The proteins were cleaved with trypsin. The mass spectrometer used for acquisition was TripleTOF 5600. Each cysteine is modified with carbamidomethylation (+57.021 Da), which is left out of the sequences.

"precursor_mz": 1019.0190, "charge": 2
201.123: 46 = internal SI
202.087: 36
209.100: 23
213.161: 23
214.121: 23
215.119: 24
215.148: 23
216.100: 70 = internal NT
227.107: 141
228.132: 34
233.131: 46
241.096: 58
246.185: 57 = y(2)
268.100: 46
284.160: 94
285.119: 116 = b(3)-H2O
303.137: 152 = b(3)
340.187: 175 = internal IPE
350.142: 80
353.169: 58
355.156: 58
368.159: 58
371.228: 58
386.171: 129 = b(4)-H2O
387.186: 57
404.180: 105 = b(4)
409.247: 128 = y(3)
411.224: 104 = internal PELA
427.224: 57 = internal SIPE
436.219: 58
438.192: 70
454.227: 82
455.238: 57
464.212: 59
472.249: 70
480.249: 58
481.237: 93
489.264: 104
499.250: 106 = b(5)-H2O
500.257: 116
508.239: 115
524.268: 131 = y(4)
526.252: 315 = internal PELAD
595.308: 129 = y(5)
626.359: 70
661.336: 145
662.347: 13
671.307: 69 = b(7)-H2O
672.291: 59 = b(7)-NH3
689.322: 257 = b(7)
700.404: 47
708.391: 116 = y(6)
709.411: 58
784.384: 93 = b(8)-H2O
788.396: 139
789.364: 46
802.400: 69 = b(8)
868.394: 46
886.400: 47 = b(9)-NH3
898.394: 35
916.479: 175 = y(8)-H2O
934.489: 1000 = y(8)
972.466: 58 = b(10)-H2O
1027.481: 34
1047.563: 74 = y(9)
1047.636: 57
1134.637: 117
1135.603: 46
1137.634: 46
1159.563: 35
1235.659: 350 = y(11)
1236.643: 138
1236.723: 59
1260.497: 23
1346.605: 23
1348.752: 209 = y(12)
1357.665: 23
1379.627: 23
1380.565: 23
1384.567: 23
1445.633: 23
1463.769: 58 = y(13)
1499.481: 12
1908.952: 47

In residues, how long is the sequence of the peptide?
A total of 19 residues.

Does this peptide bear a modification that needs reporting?
None to report.

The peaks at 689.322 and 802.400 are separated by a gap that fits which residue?
The match is leucine or isoleucine (L/I): gap 113.078, residue mass 113.084.

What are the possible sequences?
1. TSNTLGDITSIPELADYVK, confident